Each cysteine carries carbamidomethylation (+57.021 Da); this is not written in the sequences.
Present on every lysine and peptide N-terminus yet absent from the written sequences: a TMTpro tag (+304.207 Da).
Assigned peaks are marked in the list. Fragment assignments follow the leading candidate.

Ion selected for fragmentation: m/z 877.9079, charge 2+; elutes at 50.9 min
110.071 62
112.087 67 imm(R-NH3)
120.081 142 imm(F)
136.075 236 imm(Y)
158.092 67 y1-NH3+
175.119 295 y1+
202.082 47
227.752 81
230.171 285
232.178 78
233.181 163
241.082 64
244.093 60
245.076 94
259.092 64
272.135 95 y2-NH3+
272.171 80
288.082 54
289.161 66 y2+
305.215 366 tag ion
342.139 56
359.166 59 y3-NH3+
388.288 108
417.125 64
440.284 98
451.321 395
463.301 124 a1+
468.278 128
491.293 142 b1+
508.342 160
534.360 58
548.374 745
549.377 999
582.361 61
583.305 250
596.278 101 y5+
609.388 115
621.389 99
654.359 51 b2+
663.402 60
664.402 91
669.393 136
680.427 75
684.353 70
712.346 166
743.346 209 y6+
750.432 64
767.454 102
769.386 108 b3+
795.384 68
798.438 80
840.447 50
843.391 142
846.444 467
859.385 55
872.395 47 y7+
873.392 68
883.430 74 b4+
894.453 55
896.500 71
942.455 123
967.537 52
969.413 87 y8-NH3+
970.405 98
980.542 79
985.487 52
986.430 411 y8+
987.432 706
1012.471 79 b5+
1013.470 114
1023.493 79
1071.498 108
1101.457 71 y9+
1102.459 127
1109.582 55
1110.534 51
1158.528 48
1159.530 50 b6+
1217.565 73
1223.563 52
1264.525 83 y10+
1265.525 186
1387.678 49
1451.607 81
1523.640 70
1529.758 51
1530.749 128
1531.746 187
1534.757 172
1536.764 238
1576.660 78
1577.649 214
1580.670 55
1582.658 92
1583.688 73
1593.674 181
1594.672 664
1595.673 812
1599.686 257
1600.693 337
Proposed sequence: WYDNEFGYSNR
Assignment confidence: 99%
PTMs: only the fixed ones | Error: -0.5 ppm | Explained intensity: 20% | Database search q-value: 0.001 | Organism: Homo sapiens | Measured neutral mass: 1753.801 Da | Order not shown by the fragments: G7-S9

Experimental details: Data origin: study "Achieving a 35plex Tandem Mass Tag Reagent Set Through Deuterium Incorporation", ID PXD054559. The sample originates from Homo sapiens. The digestion used trypsin. The technique used to fragment the peptides was HCD.